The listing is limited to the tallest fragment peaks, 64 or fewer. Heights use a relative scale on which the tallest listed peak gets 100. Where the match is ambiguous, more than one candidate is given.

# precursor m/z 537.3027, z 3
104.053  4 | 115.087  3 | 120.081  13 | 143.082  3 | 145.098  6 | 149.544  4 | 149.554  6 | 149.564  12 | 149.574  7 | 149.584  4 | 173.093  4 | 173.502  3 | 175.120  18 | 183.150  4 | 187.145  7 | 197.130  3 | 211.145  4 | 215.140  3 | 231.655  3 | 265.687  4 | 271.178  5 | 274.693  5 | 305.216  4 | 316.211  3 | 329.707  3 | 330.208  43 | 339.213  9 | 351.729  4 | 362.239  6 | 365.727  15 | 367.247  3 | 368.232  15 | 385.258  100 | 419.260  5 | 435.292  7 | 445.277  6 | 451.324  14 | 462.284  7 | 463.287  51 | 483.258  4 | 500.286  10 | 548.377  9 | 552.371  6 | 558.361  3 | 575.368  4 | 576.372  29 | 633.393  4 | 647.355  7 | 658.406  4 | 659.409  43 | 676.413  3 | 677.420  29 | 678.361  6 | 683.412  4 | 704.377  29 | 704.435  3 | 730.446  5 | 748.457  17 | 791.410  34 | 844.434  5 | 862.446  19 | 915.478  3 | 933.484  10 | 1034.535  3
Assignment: [TMTpro]-GTITAASGFDPLR (near certain, 99%)
Modified residues: a TMTpro tag on the N-terminus | Elemental formula: C65[13C]7H117N17[15N]2O22 | Error: +4.1 ppm | Explained intensity: 73% | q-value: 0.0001 | From protein: Annexin A11 (Anxa11, P97384) | Position in protein: 190-202 | Neutral mass: 1608.886 Da
Ion assignments: internal-AA-CO at 115.087, immonium F at 120.081, internal-AA at 143.082, internal-TA-CO at 145.098, internal-TA at 173.093, y_1+ at 175.120, internal-PL-CO at 183.150, internal-TI-CO at 187.145, internal-TI-H2O at 197.130, internal-PL at 211.145, internal-TI at 215.140, y_2-NH3+ at 271.178, cleaved tag at 305.216, b_1+ at 362.239, y_3-H2O+ at 367.247, y_3-NH3+ at 368.232, y_3+ at 385.258, a_2+ at 435.292, b_2-H2O+ at 445.277, b_2+ at 463.287, y_4-NH3+ at 483.258, y_4+ at 500.286, a_3+ at 548.377, b_3-H2O+ at 558.361, b_3+ at 576.372, y_5+ at 647.355, b_4-H2O+ at 659.409, b_4+ at 677.420, y_6+ at 704.377, b_5-H2O+ at 730.446, b_5+ at 748.457, y_7+ at 791.410, y_8-H2O+ at 844.434, y_8+ at 862.446, y_9-H2O+ at 915.478, y_9+ at 933.484, y_10+ at 1034.535

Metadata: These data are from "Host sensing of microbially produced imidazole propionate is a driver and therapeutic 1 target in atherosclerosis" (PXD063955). Species of origin: Mus musculus. The study tests whether the microbial metabolite imidazole propionate (ImP) drives atherosclerosis through the imidazoline-1 receptor in myeloid cells. Mouse bone marrow-derived macrophages and embryonic fibroblasts were treated in vitro with or without ImP (10 µM), with or without the receptor antagonist AGN192403, for 3 h, then analysed by proteomics and phosphoproteomics. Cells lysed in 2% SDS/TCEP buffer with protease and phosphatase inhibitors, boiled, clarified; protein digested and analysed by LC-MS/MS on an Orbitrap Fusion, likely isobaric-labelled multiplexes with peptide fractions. Digestion protease: trypsin. Fragmentation by HCD; spectra measured on Orbitrap Fusion.